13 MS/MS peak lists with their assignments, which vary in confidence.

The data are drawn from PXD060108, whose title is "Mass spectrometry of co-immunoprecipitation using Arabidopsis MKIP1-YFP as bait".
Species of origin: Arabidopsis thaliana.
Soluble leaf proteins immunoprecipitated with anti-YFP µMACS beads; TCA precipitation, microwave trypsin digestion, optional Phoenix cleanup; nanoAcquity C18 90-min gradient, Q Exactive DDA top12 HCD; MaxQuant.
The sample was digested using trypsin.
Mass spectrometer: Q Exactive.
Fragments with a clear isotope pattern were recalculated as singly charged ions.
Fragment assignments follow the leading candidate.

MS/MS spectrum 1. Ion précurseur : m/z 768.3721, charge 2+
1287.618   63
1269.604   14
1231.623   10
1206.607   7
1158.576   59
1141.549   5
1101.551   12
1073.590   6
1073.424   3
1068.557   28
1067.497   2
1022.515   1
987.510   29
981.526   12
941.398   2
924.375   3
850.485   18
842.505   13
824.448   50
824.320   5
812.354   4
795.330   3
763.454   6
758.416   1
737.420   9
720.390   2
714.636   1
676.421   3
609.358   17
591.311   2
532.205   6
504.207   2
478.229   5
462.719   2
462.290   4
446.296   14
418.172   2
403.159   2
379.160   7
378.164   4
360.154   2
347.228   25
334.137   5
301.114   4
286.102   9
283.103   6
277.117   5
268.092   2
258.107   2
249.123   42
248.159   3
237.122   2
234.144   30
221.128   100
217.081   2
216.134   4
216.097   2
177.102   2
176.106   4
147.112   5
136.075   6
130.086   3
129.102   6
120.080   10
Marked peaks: 147.11 y1, 234.14 y2, 347.23 y3, 446.30 y4, 609.36 y5, 737.42 y6, 824.45 y7, 987.51 y8, 1101.55 y9, 1158.58 y10, 1287.62 y11, 249.12 b2, 378.16 b3, 129.10 y1-H2O, 130.09 y1-NH3, 216.13 y2-H2O, 720.39 y6-NH3, 1141.55 y10-NH3, 1269.60 y11-H2O, 360.15 b3-H2O, 532.21 b5-NH3, 1073.42 b9-NH3, 221.13 a2, 216.10 int SQ, 277.12 int FE, 283.10 int EGN-H2O, 301.11 int EGN, 334.14 int FEG, 379.16 int YSQ, 478.23 int SQYV, 120.08 immonium F, 136.08 immonium Y
Suggested sequence: TFEGNYSQYVISK (99%)

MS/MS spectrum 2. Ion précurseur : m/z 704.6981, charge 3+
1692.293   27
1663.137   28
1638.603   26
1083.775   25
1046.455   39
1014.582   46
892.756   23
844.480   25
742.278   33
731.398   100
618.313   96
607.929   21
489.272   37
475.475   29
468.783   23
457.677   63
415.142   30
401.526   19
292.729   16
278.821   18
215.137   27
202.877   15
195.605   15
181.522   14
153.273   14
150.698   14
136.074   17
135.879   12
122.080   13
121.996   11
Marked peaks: 489.27 y4, 618.31 y5, 731.40 y6, 844.48 y7, 1014.58 y9, 415.14 int PSDD
Suggested sequence: EAGEAPSDDLLGILLESNLR (90%)

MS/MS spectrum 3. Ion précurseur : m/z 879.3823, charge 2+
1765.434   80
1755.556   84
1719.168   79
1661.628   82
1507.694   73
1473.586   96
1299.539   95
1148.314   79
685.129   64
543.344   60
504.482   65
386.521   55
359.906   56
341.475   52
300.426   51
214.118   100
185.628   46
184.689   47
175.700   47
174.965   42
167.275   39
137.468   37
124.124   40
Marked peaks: 1299.54 y12, 1473.59 y14, 214.12 b3
Suggested sequence: AAAASSYSDNSGTESSPR (60%)

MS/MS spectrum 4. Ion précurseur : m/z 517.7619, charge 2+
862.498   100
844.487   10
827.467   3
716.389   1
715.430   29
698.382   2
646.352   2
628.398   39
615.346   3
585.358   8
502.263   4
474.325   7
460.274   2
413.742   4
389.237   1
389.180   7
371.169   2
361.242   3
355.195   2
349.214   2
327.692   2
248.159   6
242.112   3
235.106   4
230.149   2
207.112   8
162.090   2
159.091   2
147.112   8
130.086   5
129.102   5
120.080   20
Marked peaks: 147.11 y1, 248.16 y2, 646.35 y6, 389.18 b3, 129.10 y1-H2O, 130.09 y1-NH3, 230.15 y2-H2O, 371.17 b3-H2O
Suggested sequence: KMEAPTETK (55%)

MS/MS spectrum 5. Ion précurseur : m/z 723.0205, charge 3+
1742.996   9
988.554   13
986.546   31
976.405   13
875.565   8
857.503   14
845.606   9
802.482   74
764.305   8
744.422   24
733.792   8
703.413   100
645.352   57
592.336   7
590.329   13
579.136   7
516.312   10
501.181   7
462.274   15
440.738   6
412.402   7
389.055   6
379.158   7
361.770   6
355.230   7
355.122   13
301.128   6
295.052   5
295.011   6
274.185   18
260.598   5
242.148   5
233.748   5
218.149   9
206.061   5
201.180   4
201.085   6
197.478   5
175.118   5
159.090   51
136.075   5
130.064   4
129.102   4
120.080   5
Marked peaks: 218.15 y2, 462.27 y4, 590.33 y5, 703.41 y6, 802.48 y7, 988.55 y8, 129.10 y1-H2O, 201.09 int EA, 242.15 int IQ, 301.13 int NW, 355.23 int IQL, 136.08 immonium Y, 159.09 immonium W
Suggested sequence: ATQQDYSEAANWVIQLMAK (90%)

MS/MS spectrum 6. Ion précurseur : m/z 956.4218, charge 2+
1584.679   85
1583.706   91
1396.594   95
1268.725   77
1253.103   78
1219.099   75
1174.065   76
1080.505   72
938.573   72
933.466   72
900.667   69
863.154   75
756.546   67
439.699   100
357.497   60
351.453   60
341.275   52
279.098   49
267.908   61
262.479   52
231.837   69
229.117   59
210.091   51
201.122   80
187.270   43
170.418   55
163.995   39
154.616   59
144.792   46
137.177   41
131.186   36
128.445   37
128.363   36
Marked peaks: 1396.59 y13, 1584.68 y15, 229.12 b2, 201.12 a2
Suggested sequence: EVVGMEVDNNGFSSENGK (60%)

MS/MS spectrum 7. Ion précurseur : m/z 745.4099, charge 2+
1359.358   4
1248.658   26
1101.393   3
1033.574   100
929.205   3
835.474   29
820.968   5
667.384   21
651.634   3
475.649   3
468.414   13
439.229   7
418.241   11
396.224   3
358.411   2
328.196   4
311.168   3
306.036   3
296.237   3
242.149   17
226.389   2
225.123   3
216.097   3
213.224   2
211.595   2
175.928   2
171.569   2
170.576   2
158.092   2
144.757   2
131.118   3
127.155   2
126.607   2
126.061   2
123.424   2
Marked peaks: 667.38 y6, 835.47 y8, 418.24 y8^2, 1033.57 y10, 1248.66 y12, 242.15 b2, 158.09 y1-NH3, 225.12 b2-NH3, 311.17 b3-H2O, 439.23 b4-H2O, 216.10 int QS, 396.22 int PGQL
Suggested sequence: LQSQPTPAPGQLPR (90%)

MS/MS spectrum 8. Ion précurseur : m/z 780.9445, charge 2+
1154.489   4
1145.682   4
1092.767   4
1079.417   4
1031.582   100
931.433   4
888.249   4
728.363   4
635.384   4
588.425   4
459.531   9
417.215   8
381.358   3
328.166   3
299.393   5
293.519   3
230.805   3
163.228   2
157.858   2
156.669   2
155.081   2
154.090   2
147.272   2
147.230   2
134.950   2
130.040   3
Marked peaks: 635.38 y5, 1031.58 y9, 417.22 b4, 328.17 b3-H2O
Suggested sequence: MTLAIPLADILAYR (60%)

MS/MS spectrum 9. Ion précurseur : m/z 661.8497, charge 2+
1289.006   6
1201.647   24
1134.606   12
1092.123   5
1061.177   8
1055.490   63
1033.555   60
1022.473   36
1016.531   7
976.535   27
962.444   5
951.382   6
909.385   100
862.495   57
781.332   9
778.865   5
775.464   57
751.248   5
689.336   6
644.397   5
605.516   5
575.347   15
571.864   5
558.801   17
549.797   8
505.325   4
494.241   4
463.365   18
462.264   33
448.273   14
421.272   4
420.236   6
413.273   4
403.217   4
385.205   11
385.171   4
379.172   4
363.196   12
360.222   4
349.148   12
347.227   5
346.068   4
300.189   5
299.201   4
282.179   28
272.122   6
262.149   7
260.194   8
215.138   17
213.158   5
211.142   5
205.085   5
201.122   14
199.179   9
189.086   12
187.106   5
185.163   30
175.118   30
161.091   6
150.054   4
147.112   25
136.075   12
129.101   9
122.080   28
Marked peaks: 175.12 y1, 262.15 y2, 363.20 y3, 462.26 y4, 575.35 y5, 775.46 y7, 862.50 y8, 976.54 y9, 1033.56 y10, 1134.61 y11, 189.09 b2, 1016.53 y10-NH3, 558.80 y11-H2O^2, 272.12 b3-H2O, 161.09 a2, 282.18 int SIV-H2O, 300.19 int SIV, 413.27 int LSIV
Suggested sequence: TSTGNSLSIVTSR (99%)

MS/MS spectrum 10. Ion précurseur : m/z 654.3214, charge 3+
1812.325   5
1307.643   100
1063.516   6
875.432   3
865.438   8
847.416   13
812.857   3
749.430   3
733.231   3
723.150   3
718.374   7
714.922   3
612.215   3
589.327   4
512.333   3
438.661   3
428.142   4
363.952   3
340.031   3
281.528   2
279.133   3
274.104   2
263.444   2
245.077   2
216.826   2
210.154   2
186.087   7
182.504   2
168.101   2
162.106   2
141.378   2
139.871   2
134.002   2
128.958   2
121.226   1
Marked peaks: 589.33 y5, 718.37 y6, 847.42 y7, 186.09 b2
Suggested sequence: ANLTTEEQNLEETQNVK (90%)

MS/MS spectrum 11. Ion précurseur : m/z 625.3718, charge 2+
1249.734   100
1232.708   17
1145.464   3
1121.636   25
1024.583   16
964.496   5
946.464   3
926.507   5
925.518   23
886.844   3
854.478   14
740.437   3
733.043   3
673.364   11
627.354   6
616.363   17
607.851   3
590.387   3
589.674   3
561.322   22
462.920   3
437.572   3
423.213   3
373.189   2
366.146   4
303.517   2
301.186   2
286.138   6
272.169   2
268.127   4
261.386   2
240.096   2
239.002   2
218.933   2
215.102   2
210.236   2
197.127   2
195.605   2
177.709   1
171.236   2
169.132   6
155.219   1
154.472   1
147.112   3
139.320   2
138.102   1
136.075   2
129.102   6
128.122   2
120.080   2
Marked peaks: 272.17 y2, 627.35 y5, 740.44 y6, 854.48 y7, 925.52 y8, 1024.58 y9, 1121.64 y10, 561.32 y10^2, 616.36 prec-H2O^2, 1249.73 prec
Suggested sequence: KPVANLVQQPR (99%)

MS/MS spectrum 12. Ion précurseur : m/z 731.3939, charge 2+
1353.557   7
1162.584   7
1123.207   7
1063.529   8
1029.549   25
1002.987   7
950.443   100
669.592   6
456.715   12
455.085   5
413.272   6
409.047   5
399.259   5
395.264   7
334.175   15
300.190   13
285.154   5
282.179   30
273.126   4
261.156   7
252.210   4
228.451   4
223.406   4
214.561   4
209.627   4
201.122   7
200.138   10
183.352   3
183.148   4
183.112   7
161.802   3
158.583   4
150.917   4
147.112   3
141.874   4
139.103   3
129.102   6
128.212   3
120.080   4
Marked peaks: 147.11 y1, 950.44 y8, 1063.53 y9, 1162.58 y10, 201.12 b2, 300.19 b3, 399.26 b4, 129.10 y1-H2O, 183.11 b2-H2O, 282.18 b3-H2O, 120.08 immonium F
Suggested sequence: LSVVLPISDDFEK (90%)

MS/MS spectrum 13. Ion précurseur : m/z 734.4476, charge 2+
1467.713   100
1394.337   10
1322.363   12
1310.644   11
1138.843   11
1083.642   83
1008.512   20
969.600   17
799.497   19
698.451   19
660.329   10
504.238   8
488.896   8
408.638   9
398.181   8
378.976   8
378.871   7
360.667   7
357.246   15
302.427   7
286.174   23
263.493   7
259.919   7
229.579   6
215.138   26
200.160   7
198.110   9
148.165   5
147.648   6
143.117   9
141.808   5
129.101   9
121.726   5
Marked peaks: 698.45 y6, 799.50 y7, 969.60 y9, 1083.64 y10, 215.14 b2, 286.17 b3
Suggested sequence: TLAVNGLTPLLISR (90%)